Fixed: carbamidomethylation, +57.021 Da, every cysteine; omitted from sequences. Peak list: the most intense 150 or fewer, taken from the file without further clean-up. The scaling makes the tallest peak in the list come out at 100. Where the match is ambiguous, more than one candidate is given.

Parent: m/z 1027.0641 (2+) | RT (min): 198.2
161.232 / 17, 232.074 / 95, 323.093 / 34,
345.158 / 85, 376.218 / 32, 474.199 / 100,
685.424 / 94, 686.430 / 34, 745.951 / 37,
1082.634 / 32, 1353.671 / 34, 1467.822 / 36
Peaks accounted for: 376.218 (y4), 685.424 (y7), 1082.634 (y10), 232.074 (b2), 345.158 (b3), 474.199 (b4), 686.430 (y7 iso1)
Suggested sequence: CALEIVDGLFLHPLVGATK [high]
Elemental formula: C94H153N23O26S; Monoisotopic mass: 2052.1078 Da; Precursor mass error: +2.9 ppm; Cleavages seen: 6 of 18; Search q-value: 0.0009; Order taken from the database: C1-A2, I5-L9, F10-H12, P13-V15, G16-K19

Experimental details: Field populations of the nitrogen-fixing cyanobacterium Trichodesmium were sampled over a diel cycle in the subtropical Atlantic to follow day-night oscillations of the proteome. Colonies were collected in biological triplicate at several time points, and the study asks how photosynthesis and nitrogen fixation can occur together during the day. Hand-picked colonies rinsed in filtered seawater, collected on 0.2 µm filters and flash frozen; SDS protein extraction, tube-gel trypsin digestion; 4 h C18 nanoLC gradient on a Q Exactive HF, MS1 m/z 380-1280, data-dependent acquisition. Sample conditions: organism: Trichodesmium; material: colonies of mixed morphology; setting: open ocean surface, subtropical Atlantic; extract: SDS protein extract, tryptic digest. Enzymatic digestion was performed using trypsin. Acquisition was done on Q Exactive HF.